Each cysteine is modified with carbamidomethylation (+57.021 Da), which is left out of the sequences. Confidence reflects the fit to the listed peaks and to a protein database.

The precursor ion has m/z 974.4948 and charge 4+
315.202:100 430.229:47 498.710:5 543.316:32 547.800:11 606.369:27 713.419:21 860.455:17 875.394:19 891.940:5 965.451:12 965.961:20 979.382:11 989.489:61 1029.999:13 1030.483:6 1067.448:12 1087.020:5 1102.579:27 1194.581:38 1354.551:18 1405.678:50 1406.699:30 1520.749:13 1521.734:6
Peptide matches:
1. LKGHGIPVYELNSVSELEFYVDGADESDAHLHLIK	0.60
Neutral mass: 3893.950 Da
Matched peaks: b10^2 (547.800), b6 (606.369), y16^2 (891.940), y18^2 (1029.999), y21^2 (1194.581), y14 (1520.749)

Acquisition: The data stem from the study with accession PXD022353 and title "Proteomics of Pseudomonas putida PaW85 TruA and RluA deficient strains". The material is from Pseudomonas putida KT2440. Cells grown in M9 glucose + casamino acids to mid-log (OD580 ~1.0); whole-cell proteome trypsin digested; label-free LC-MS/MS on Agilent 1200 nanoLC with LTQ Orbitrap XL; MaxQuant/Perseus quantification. The sample: strain: PaW85 (KT2440 isogenic); material: whole cells; genotype: wild type; medium: M9 glucose + casamino acids; time: mid-log phase. The digest was prepared with trypsin. Spectra from LTQ Orbitrap XL.